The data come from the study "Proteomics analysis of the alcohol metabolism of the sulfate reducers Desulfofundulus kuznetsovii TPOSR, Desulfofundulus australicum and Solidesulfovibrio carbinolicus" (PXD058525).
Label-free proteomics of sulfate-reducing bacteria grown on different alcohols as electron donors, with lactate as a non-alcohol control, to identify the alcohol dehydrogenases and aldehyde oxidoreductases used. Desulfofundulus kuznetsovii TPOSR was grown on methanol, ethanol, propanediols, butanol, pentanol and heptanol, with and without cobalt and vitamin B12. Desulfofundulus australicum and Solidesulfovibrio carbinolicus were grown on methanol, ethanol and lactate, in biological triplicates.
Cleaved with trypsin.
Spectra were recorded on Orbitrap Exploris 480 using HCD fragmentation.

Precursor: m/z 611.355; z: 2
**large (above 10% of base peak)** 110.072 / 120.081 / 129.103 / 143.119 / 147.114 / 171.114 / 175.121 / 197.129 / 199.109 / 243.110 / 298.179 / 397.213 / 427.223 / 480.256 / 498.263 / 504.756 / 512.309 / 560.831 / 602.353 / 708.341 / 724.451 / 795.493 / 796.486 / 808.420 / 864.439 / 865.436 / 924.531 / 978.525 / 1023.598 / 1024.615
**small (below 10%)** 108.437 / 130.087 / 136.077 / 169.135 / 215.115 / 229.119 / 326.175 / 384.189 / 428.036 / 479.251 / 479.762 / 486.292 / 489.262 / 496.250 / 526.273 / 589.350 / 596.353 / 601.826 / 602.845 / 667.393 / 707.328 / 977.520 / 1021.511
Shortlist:
1) TPVEAPGRPGLK (0.99)
Share of listed intensity explained: 64%
Cleavages seen: 6 of 11
Protein match: Adenylate cyclase (C3Y92_11435, A0A4P6HRA0)
Neutral mass: 1220.695 Da
Assignments: 724.451 -> y7; 924.531 -> y9; 795.493 -> y8; 560.831 -> y11^2+; 129.103 -> y1-H2O; 1023.598 -> y10; 427.223 -> b4; 298.179 -> b3; 147.114 -> y1; 171.114 -> a2; 199.109 -> b2; 498.263 -> b5; 480.256 -> b5-H2O; 602.353 -> prec-H2O^2+; 512.309 -> y10^2+; 397.213 -> int(PVEA); 197.129 -> int(PV); 326.175 -> int(PVE); 229.119 -> int(VE); 130.087 -> y1-NH3; 169.135 -> int(PV-CO); 602.845 -> prec-NH3^2+